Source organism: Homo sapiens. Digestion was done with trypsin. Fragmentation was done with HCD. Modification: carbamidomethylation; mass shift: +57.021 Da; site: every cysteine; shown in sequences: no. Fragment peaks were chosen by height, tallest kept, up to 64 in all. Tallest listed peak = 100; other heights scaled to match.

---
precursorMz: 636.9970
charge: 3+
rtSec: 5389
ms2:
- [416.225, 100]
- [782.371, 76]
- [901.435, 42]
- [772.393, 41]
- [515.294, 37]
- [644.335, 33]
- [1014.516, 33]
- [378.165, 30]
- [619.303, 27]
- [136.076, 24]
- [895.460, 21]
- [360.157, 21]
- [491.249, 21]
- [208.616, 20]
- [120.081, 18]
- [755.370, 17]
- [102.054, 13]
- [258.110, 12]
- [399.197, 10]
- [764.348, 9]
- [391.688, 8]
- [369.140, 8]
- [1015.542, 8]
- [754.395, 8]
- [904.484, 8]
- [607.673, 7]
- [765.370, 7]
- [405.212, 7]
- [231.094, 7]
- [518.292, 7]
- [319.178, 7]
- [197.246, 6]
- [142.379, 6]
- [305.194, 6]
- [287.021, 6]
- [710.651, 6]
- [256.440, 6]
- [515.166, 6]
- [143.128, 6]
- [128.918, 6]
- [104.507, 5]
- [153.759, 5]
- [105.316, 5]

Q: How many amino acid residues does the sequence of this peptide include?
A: A total of 16 residues.

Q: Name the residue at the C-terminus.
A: Arginine (R)

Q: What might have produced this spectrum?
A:
1. (+42.01)-TSFIQYLLEQEVPGSR, probability 99%

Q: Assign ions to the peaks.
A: 416.225 y4 | 208.616 y4++ | 515.294 y5 | 644.335 y6 | 772.393 y7 | 901.435 y8 | 1014.516 y9 | 231.094 b2 | 378.165 b3 | 491.249 b4 | 619.303 b5 | 782.371 b6 | 895.460 b7 | 399.197 y4-NH3 | 755.370 y7-NH3 | 360.157 b3-H2O | 258.110 int EQ | 405.212 int IQY | 102.054 imm. E | 120.081 imm. F | 136.076 imm. Y

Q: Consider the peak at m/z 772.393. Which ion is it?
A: The peak at m/z 772.393 is assigned to y7, which represents the last 7 residues (QEVPGSR), charge 1+.

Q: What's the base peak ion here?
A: The peak at m/z 416.225 belongs to y4, i.e. the last 4 residues (PGSR), charge 1+.

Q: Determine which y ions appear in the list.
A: y4, y5, y6, y7, y8 and y9.

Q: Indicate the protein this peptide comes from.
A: EH domain-containing protein 2 (EHD2, Q9NZN4), residues 72 to 87.